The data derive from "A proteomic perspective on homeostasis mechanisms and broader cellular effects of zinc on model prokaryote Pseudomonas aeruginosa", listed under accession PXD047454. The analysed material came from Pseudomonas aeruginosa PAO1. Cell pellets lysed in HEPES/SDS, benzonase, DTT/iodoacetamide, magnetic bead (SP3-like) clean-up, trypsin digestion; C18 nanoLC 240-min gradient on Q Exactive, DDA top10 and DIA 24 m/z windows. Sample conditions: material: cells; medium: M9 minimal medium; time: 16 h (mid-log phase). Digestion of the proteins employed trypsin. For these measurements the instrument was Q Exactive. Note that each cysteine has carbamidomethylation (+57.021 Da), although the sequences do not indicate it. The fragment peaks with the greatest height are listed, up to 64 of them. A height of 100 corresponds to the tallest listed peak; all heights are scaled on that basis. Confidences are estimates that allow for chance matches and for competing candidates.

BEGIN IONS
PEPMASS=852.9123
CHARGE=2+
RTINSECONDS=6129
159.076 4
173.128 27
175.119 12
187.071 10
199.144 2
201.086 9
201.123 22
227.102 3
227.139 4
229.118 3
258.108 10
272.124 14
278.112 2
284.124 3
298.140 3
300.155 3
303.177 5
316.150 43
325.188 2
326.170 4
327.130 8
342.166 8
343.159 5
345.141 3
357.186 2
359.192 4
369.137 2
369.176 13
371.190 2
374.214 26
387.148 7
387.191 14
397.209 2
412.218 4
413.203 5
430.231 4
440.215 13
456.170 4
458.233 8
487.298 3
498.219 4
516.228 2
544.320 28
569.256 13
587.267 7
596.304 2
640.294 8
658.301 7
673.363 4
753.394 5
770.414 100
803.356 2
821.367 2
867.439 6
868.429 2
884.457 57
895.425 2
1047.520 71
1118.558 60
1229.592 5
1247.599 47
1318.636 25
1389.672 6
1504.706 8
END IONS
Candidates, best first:
1. SLDAAEAYNPEGIAQR - 99%
Chemical formula: C72H113N21O27
Precursor error: -0.8 ppm
Explained intensity: 92%
Bond coverage: 14 of 15
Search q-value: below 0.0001
Source protein: Delta-aminolevulinic acid dehydratase (hemB, Q59643)
Location: 95-110
Taxon: Pseudomonas aeruginosa
Measured neutral mass: 1703.810 Da
Assigned peaks: {"y7+": 770.414, "y9+": 1047.520, "y10+": 1118.558, "y8+": 884.457, "y11+": 1247.599, "b3+": 316.150, "y5+": 544.320, "a2+": 173.128, "y3+": 374.214, "y12+": 1318.636, "b2+": 201.123, "b4+": 387.191, "internal-AAE": 272.124, "b5-H2O+": 440.215, "b6-H2O+": 569.256, "b4-H2O+": 369.176, "y1+": 175.119, "internal-DA": 187.071, "internal-DAA": 258.108, "internal-AE": 201.086, "y14+": 1504.706, "b7-H2O+": 640.294, "b7+": 658.301, "b6+": 587.267, "internal-DAAE": 387.148, "y8-NH3+": 867.439, "y13+": 1389.672, "internal-AAEA": 343.159, "y7-NH3+": 753.394, "y2+": 303.177, "y11-H2O+": 1229.592, "y6+": 673.363, "internal-DA-CO": 159.076, "a4+": 359.192, "internal-LD": 229.118, "internal-LDA": 300.155, "internal-PEG": 284.124, "internal-PE": 227.102, "y4+": 487.298, "b3-H2O+": 298.140, "internal-PEGI": 397.209, "b8-H2O+": 803.356, "internal-PEGIAQ": 596.304, "internal-YN": 278.112, "internal-LDAA": 371.190, "y3-NH3+": 357.186, "b8+": 821.367}